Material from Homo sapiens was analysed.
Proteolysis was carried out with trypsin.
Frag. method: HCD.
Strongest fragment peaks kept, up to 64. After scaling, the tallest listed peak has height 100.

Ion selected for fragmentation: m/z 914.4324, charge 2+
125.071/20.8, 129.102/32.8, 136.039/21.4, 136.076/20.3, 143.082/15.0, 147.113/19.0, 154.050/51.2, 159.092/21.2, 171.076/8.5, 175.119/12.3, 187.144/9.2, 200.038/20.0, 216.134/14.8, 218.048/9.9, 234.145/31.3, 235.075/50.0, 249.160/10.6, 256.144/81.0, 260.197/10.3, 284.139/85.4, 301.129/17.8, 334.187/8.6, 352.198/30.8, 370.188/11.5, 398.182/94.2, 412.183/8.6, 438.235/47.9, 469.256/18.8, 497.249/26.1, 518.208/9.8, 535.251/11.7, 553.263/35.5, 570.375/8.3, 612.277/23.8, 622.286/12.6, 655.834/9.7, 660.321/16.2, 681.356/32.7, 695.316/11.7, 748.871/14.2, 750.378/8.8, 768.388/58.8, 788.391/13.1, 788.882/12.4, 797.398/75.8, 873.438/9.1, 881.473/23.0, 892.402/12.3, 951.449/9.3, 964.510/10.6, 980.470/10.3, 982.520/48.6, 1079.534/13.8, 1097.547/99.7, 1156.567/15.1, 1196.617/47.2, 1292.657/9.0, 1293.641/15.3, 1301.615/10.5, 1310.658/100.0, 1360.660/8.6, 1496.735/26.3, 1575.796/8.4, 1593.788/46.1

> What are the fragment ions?
y1+: 147.113
y2+: 234.145
y4+: 438.235
y5+: 553.263
y6+: 681.356
y7+: 768.388
y8+: 881.473
y9+: 982.520
y10+: 1097.547
y11+: 1196.617
y12+: 1310.658
y12++: 655.834
y13+: 1496.735
y13++: 748.871
y14+: 1593.788
y14++: 797.398
b2+: 235.075
b4+: 518.208
y1-H2O+: 129.102
y2-H2O+: 216.134
y5-H2O+: 535.251
y7-H2O+: 750.378
y9-H2O+: 964.510
y10-H2O+: 1079.534
y12-H2O+: 1292.657
y12-NH3+: 1293.641
y14-H2O++: 788.391
y14-NH3++: 788.882
b2-CH4SO+: 171.076
internal PW-CO: 256.144
internal PW: 284.139
internal WN: 301.129
internal PWN: 398.182
internal PWNV: 497.249
internal PWNVD: 612.277
immonium W: 159.092

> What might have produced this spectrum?
SM[Oxidation]PWNVDTLSKDGFSK
How sure: secure